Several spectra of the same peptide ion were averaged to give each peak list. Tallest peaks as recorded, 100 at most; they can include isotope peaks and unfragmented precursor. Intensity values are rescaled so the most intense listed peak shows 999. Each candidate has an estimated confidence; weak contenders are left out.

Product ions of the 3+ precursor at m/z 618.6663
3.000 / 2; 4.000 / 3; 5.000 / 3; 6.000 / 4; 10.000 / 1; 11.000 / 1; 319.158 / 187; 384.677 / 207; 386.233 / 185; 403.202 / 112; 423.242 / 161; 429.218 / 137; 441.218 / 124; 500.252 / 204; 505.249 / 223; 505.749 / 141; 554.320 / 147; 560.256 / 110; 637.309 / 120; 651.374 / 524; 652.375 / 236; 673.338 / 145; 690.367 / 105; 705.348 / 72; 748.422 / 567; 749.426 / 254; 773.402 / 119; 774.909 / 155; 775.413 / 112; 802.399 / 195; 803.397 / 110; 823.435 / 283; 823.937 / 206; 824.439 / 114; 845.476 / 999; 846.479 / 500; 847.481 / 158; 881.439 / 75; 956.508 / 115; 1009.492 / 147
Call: HAPPPHMLQPPPPAPAAK (prob. 99%)
PTMs: none
Formula: C86H132N24O20S
Backbone bonds with an ion: 12 of 17
Peak assignments: 386.233 y4, 554.320 y6 +PA, 651.374 y7 +P, 748.422 y8 +P, 845.476 y9 +P, 423.242 y9++, 774.909 y15++, 823.435 y16++ +P, 403.202 b4, 500.252 b5 +P, 637.309 b6 +H, 319.158 b6++, 384.677 b7++ +M, 881.439 b8 +L, 441.218 b8++, 1009.492 b9 +Q, 505.249 b9++, 956.508 y10-NH3, 429.218 PPPH internal, 560.256 PPPHM internal, 673.338 PPPHML internal, 505.749 b9++ iso1, 652.375 y7 iso1, 749.426 y8 iso1, 775.413 y15++ iso1, 823.937 y16++ iso1, 824.439 y16++ iso2, 846.479 y9 iso1, 847.481 y9 iso2

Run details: Biological source: Zea mays. Precursors were fragmented using CID.